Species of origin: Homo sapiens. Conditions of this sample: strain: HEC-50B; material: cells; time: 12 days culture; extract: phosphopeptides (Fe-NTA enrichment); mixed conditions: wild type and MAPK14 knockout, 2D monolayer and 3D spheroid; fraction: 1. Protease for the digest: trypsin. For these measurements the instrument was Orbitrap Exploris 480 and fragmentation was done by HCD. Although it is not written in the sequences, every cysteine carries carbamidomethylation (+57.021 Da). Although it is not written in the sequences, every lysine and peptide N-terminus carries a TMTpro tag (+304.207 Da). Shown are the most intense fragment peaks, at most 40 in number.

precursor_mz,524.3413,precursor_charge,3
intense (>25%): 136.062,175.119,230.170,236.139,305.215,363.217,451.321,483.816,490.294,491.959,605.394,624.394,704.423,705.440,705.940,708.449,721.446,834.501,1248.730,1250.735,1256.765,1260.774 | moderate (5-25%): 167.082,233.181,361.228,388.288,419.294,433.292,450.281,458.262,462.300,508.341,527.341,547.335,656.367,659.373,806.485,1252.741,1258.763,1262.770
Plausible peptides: {"KGATPGK": 0.99}
Molecular formula: C52[13C]21H126N12[15N]6O18
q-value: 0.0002
Protein: Nucleolin (NCL, P19338)
Organism: Homo sapiens
Neutral mass: 1570.002 Da
Stretches of unproven order: G2-A3
Peak annotations:
intact tag	305.22
b3++	433.29
y1	451.32
b4++	483.82
y2	508.34
y3	605.39
y6	834.50